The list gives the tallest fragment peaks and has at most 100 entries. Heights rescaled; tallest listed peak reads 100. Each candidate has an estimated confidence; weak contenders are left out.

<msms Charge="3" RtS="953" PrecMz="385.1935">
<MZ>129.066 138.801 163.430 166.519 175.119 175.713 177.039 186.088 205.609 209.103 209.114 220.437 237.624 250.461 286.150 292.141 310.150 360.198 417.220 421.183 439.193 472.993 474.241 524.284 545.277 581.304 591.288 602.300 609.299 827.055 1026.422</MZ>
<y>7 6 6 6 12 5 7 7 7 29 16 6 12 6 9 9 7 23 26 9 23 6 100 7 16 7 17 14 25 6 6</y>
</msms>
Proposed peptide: AHTELGAGGGQR
Confidence in the match: 99%
Modified residues: none | Calculated monoisotopic mass: 1152.5636 Da | Share of listed intensity explained: 83% | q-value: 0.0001 | Order not shown by the fragments: A1-H2, G10-Q11
Marked peaks: 129.07 int. GA, 175.12 y1, 186.09 int. GQ, 209.10 b2, 209.11 y4²⁺, 237.62 y5²⁺, 286.15 y2-NH3, 292.14 b3-H2O, 310.15 b3, 360.20 y3, 417.22 y4, 421.18 b4-H2O, 439.19 b4, 474.24 y5, 545.28 y6, 581.30 a6, 591.29 b6-H2O, 602.30 y7, 609.30 b6

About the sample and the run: This sample is of Marchantia polymorpha origin. Digestion of the proteins employed trypsin. Setup: Orbitrap Exploris 480, HCD.